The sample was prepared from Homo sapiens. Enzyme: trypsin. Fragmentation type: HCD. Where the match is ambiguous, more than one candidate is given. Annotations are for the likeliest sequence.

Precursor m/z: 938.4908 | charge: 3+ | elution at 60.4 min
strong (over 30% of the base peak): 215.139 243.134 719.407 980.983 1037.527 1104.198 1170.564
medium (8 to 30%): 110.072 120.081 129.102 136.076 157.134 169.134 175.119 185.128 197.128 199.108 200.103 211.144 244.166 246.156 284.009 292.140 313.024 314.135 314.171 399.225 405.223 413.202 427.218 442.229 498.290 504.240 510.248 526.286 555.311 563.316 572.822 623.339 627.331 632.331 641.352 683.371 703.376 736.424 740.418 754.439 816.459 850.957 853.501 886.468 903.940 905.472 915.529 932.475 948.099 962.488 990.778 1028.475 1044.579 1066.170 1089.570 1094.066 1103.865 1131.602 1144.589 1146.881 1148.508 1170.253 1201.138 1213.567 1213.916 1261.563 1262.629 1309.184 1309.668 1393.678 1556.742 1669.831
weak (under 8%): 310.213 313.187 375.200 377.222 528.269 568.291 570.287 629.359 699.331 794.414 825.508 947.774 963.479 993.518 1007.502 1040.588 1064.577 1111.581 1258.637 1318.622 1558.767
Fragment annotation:
- 110.07: immonium H
- 136.08: immonium Y
- 169.13: a2
- 175.12: y1
- 197.13: b2
- 246.16: y2
- 292.14: int(PGH)
- 314.14: int(PTD)
- 375.20: y3
- 405.22: int(LPGH)
- 413.20: b4
- 427.22: int(PTDL)
- 498.29: a5
- 504.24: y4
- 526.29: b5
- 528.27: int(PTDLT)
- 568.29: int(PGHLY)
- 572.82: b11^2
- 627.33: b6
- 629.36: b12^2
- 632.33: y5
- 641.35: int(PTDLTL)
- 699.33: int(PGHLYM)
- 703.38: y6
- 740.42: b7
- 816.46: y7
- 825.51: a8
- 853.50: b8
- 903.94: y15^2
- 905.47: y24^3
- 915.53: y8
- 980.98: y17^2
- 1037.53: y18^2
- 1044.58: y9
- 1094.07: y19^2
- 1131.60: y10
- 1144.59: y20^2
- 1201.14: y21^2
- 1258.64: y22^2
- 1262.63: y11
- 1309.18: y23^2
- 1393.68: y12
- 1556.74: y13
- 1669.83: y14
Proposed peptides:
- VPTDLTLLPGHLYMMSEVLAKEEAR [almost certain, 99%]
PTMs: none | Elemental formula: C125H205N31O38S2 | Theoretical neutral mass: 2812.4503 Da | Share of listed intensity explained: 47% | Backbone bonds with an ion: 23 of 24 | Protein: Signal-transducing adaptor protein 2 (STAP2, Q9UGK3) | Organism: Homo sapiens | Observed mass: 2812.451 Da